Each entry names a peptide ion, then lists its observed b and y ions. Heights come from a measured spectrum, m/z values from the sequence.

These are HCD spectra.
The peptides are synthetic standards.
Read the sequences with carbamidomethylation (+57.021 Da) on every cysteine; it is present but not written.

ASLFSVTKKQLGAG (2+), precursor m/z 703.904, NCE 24
147.076 <0.098> (y2)
159.076 <0.098> (b2)
204.098 <0.059> (y3)
272.160 <0.490> (b3)
317.182 <0.274> (y4)
419.229 <0.314> (b4)
445.241 <0.118> (y5)
494.793 <0.274> (y10^2+)
506.261 <0.137> (b5)
545.816 <0.177> (b10^2+)
568.327 <1.000> (y11^2+)
573.336 <0.373> (y6)
602.358 <0.784> (b11^2+)
605.329 <0.118> (b6)
624.869 <0.627> (y12^2+)
630.869 <0.353> (b12^2+)
666.388 <0.647> (b13^2+)
668.385 <0.373> (y13^2+)
701.430 <0.353> (y7)
706.377 <0.118> (b7)
802.478 <0.824> (y8)
834.472 <0.059> (b8)
901.547 <0.333> (y9)
962.567 <0.177> (b9)
988.579 <0.804> (y10)
1090.625 <0.196> (b10)
1135.647 <0.235> (y11)

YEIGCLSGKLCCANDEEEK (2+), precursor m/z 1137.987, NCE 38
147.113 <0.130> (y1)
293.113 <1.000> (b2)
405.198 <0.100> (y3)
406.197 <0.110> (b3)
463.219 <0.040> (b4)
534.241 <0.150> (y4)
623.249 <0.050> (b5)
649.268 <0.120> (y5)
763.310 <0.110> (y6)
770.324 <0.040> (y13^2+)
834.348 <0.130> (y7)
994.378 <0.120> (y8)
1154.409 <0.200> (y9)
1267.493 <0.150> (y10)
1395.588 <0.050> (y11)
1452.609 <0.080> (y12)
1539.641 <0.100> (y13)
1652.725 <0.040> (y14)

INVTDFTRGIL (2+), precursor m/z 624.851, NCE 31
132.102 <0.030> (y1)
228.134 <0.980> (b2)
327.203 <0.140> (b3)
411.229 <0.040> (y7^2+)
428.250 <0.070> (b4)
502.762 <0.050> (b9^2+)
559.356 <0.100> (y5)
706.425 <0.200> (y6)
821.452 <0.440> (y7)
922.499 <1.000> (y8)
1004.516 <0.120> (b9)
1021.568 <0.550> (y9)
1117.600 <0.040> (b10)
1135.611 <0.190> (y10)

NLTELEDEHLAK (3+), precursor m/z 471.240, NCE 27
147.113 <0.110> (y1)
218.150 <0.140> (y2)
228.134 <0.330> (b2)
234.650 <0.030> (y4^2+)
299.171 <0.100> (y5^2+)
329.182 <0.040> (b3)
331.234 <0.090> (y3)
356.685 <0.090> (y6^2+)
421.206 <0.130> (y7^2+)
468.293 <0.110> (y4)
477.748 <0.530> (y8^2+)
542.269 <0.200> (y9^2+)
592.793 <1.000> (y10^2+)
597.336 <0.100> (y5)
597.786 <0.040> (b10^2+)
633.304 <0.010> (b11^2+)
649.335 <0.090> (y11^2+)
712.362 <0.290> (y6)
841.405 <0.370> (y7)
954.489 <0.510> (y8)
1083.532 <0.040> (y9)

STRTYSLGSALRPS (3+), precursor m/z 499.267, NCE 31
106.050 <0.140> (y1)
189.087 <0.040> (b2)
203.103 <0.420> (y2)
272.166 <0.070> (y5^2+)
305.153 <0.010> (b5^2+)
315.682 <0.030> (y6^2+)
344.193 <0.020> (y7^2+)
345.188 <0.040> (b3)
348.669 <0.080> (b6^2+)
359.204 <0.200> (y3)
400.735 <0.010> (y8^2+)
405.211 <0.020> (b7^2+)
446.236 <0.040> (b4)
472.288 <0.620> (y4)
543.325 <0.470> (y5)
576.306 <0.020> (y11^2+)
609.299 <0.130> (b5)
630.357 <0.390> (y6)
647.349 <0.060> (b12^2+)
654.357 <0.020> (y12^2+)
687.378 <1.000> (y7)
695.875 <0.050> (b13^2+)
696.331 <0.580> (b6)
800.462 <0.050> (y8)
809.415 <0.190> (b7)
866.437 <0.140> (b8)
887.495 <0.020> (y9)
953.469 <0.030> (b9)
1024.506 <0.010> (b10)

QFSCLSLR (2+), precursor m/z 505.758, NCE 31
175.119 <0.180> (y1)
276.134 <0.060> (b2)
288.203 <0.100> (y2)
324.679 <0.060> (y5^2+)
363.166 <0.060> (b3)
368.195 <0.040> (y6^2+)
375.235 <0.620> (y3)
488.319 <0.540> (y4)
648.350 <0.320> (y5)
735.382 <1.000> (y6)
882.450 <0.120> (y7)

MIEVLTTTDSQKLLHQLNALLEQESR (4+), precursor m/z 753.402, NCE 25
245.132 <0.303> (b2)
262.151 <0.030> (y2)
324.651 <0.015> (y5^2+)
374.174 <0.182> (b3)
381.193 <0.030> (y6^2+)
391.194 <0.030> (y3)
473.243 <0.091> (b4)
519.252 <0.076> (y4)
586.327 <0.045> (b5)
648.295 <0.136> (y5)
669.704 <0.015> (y17^3+)
713.049 <0.045> (b19^3+)
719.376 <0.015> (y12^2+)
741.729 <0.030> (y19^3+)
761.379 <0.151> (y6)
775.412 <0.061> (y20^3+)
788.422 <0.015> (b7)
809.094 <0.227> (y21^3+)
846.789 <0.348> (y22^3+)
874.139 <0.030> (b23^3+)
874.463 <0.061> (y7)
879.812 <0.258> (y23^3+)
889.470 <0.030> (b8)
917.153 <0.212> (b24^3+)
922.826 <1.000> (y24^3+)
945.500 <0.015> (y8)
960.537 <0.136> (y16^2+)
1004.053 <0.045> (y17^2+)
1059.543 <0.045> (y9)
1069.070 <0.091> (b19^2+)
1112.090 <0.030> (y19^2+)
1125.612 <0.061> (b20^2+)
1162.614 <0.030> (y20^2+)
1172.627 <0.030> (y10)
1182.154 <0.015> (b21^2+)
1213.138 <0.030> (y21^2+)

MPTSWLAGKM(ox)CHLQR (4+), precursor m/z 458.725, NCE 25
175.119 <0.020> (y1)
229.101 <0.020> (b2)
303.178 <0.030> (y2)
372.852 <0.030> (y9^3+)
416.262 <0.030> (y3)
430.697 <0.020> (y6^2+)
472.573 <0.030> (y11^3+)
501.583 <0.050> (y12^3+)
523.255 <0.170> (y8^2+)
535.266 <0.160> (y13^3+)
558.774 <0.340> (y9^2+)
567.617 <1.000> (y14^3+)
603.260 <0.030> (b5)
615.316 <0.130> (y10^2+)
708.355 <0.070> (y11^2+)
713.351 <0.020> (y5)
716.344 <0.020> (b6)
751.871 <0.170> (y12^2+)
802.395 <0.100> (y13^2+)
860.387 <0.020> (y6)

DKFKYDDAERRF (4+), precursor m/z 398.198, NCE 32
166.086 <0.090> (y1)
239.648 <0.160> (y3^2+)
244.129 <0.090> (b2)
304.169 <0.050> (y4^2+)
339.688 <0.520> (y5^2+)
391.198 <0.060> (b3)
397.201 <0.590> (y6^2+)
449.554 <0.070> (y10^3+)
454.715 <0.620> (y7^2+)
536.246 <1.000> (y8^2+)
600.294 <0.330> (y9^2+)
673.828 <0.100> (y10^2+)

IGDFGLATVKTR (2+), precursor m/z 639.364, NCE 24
171.113 <0.040> (b2)
175.119 <0.060> (y1)
276.167 <0.120> (y2)
286.140 <0.360> (b3)
394.753 <0.040> (y7^2+)
404.262 <0.210> (y3)
423.264 <0.090> (y8^2+)
433.208 <0.100> (b4)
490.230 <0.190> (b5)
496.798 <1.000> (y9^2+)
501.785 <0.040> (b10^2+)
503.330 <0.150> (y4)
554.311 <0.400> (y10^2+)
582.822 <0.860> (y11^2+)
603.314 <0.160> (b6)
604.378 <0.390> (y5)
674.351 <0.100> (b7)
675.415 <0.900> (y6)
788.499 <0.230> (y7)
845.520 <0.790> (y8)
992.589 <0.150> (y9)
1107.616 <0.050> (y10)
1164.637 <0.100> (y11)